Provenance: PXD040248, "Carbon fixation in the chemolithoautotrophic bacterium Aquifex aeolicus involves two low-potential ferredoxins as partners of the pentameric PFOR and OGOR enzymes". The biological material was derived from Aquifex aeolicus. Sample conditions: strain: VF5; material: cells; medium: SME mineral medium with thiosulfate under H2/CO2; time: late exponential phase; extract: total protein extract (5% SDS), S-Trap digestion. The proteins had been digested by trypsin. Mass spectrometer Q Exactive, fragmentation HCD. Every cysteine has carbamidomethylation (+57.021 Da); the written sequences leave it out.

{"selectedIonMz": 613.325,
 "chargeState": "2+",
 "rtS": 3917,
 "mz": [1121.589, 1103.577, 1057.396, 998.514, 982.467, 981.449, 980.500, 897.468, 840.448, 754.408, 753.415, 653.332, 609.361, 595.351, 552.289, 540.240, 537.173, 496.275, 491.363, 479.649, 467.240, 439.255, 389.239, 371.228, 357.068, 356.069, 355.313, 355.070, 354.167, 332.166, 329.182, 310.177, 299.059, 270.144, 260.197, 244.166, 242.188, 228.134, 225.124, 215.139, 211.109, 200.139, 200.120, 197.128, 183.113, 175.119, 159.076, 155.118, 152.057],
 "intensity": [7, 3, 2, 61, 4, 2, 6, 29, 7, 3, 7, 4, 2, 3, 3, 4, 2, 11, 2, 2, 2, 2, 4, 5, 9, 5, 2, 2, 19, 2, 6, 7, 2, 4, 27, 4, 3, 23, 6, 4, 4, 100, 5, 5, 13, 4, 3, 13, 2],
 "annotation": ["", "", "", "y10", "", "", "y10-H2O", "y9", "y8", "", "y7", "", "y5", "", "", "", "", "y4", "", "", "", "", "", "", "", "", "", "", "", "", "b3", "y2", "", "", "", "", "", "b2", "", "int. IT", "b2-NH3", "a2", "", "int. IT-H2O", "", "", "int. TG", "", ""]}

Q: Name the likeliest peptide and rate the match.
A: NITGSGSISVYK
Confidence: near certain

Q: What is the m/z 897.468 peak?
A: Ion: y9. m/z: 897.468. Corresponds to the last 9 residues (GSGSISVYK), charge 1+.

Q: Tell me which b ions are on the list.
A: b2 and b3.